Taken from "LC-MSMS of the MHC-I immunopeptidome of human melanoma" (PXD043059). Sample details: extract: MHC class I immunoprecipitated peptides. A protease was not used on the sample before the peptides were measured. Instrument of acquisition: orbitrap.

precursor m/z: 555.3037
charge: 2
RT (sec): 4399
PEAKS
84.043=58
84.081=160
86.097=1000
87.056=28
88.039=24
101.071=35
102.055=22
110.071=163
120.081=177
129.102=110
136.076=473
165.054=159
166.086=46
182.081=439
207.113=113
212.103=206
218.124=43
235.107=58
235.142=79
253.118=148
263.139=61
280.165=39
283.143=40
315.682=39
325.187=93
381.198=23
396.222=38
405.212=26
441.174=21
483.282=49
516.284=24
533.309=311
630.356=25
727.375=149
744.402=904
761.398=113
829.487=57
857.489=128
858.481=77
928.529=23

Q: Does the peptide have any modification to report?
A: No modification to report.

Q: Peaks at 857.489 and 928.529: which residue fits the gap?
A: The residue mass of alanine (A) is 71.037, which matches the gap of 71.040.

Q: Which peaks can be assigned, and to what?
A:
immonium Q-NH3 84.04
immonium K-NH3 84.08
immonium L/I 86.10
immonium N 87.06
immonium Q 101.07
immonium Y 136.08
y1 182.08
PN internal 212.10
y2-H2O 235.11
y2 253.12
b5 2+ 315.68
LPN internal 325.19
PNIA internal 396.22
QYL internal 405.21
b4-NH3 516.28
b4 533.31
b5 630.36
b6-NH3 727.38
b6 744.40
a7 829.49
b7 857.49
b8 928.53

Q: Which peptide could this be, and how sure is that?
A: KQYLPNIAY
Conf.: near certain, 99%

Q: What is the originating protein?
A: SET domain-containing protein 9 (SETD9, Q8NE22), residues 257 to 265.

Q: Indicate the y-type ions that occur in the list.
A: y1 and y2.